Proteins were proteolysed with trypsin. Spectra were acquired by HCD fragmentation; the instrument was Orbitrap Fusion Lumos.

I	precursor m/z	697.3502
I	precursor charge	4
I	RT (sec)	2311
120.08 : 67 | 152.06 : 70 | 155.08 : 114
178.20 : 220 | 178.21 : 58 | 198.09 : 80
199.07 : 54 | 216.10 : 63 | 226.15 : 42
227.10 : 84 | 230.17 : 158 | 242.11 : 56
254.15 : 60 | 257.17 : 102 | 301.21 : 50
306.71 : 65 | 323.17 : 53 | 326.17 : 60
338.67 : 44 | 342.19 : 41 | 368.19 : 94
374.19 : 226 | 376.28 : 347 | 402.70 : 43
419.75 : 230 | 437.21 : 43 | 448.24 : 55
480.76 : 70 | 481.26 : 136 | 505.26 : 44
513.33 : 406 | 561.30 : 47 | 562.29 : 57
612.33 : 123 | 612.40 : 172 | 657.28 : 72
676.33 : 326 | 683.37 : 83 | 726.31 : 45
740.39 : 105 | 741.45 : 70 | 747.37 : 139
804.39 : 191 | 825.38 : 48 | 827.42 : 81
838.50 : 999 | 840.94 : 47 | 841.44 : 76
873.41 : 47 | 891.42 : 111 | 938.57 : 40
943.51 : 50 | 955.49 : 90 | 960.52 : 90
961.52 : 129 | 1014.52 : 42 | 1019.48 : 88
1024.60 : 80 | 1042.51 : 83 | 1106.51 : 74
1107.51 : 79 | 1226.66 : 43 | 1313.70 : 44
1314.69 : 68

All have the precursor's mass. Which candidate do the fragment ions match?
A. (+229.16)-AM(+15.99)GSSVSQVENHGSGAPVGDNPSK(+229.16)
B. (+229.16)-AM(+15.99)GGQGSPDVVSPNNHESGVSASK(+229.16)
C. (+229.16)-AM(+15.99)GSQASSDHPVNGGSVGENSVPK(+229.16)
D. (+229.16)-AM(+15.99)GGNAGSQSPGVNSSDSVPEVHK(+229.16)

Candidate D. Ion types: b and y; matched: 5 for A, 6 for B, 4 for C and 22 for D.

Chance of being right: 99%
Fragment assignments:
155.08 → PG internal
198.09 → SQ-H2O internal
216.10 → SQ internal
227.10 → PE internal
230.17 → tag ion
242.11 → SPG internal
254.15 → PGV internal
257.17 → y2++
301.21 → b1
306.71 → y3++
326.17 → VPE internal
368.19 → PGVN internal
376.28 → y1
419.75 → y5++
448.24 → b2
505.26 → b3
513.33 → y2
562.29 → b4
612.33 → b5-CH4SO
612.40 → y3
676.33 → b5
683.37 → b6-CH4SO
740.39 → b7-CH4SO
741.45 → y4
747.37 → b6
804.39 → b7
827.42 → b8-CH4SO
838.50 → y5
840.94 → y14++
841.44 → y14++ isotope
873.41 → b8-H2O
891.42 → b8
955.49 → b9-CH4SO
1019.48 → b9
1024.60 → y7
1042.51 → b10-CH4SO
1106.51 → b10
1107.51 → b10 isotope
1226.66 → y9
1313.70 → y10
1314.69 → y10 isotope